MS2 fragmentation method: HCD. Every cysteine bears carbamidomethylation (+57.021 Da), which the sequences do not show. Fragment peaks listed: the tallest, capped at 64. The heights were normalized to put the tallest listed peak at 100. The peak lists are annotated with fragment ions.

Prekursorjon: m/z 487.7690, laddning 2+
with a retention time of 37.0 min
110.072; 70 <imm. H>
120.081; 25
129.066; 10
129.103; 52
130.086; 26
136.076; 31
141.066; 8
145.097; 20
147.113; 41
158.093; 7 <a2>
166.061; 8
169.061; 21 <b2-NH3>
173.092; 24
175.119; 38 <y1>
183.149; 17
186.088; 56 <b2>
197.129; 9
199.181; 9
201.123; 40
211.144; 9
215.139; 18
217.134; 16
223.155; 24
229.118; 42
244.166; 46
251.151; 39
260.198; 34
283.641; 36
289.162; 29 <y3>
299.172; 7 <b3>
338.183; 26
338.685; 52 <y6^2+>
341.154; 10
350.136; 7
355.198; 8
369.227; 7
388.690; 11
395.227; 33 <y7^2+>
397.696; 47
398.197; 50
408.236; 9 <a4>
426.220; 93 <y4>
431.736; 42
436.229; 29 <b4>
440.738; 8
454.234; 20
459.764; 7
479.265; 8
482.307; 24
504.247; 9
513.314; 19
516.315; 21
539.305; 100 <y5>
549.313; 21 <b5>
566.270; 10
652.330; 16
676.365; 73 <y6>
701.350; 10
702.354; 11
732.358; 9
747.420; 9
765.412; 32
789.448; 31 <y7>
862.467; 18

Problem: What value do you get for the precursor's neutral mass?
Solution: Multiplying (m/z − 1.00728) by 2 gives a neutral mass of 973.523 Da.

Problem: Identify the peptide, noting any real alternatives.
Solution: GQLHLHGGR
Assignment confidence: confident, 99%

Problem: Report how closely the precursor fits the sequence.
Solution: Error in ppm: +2.9 (calculated m/z 487.7676).

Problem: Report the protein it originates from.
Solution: Protein sel-1 homolog 1 (SEL1L, Q9UBV2), residues 380 to 388.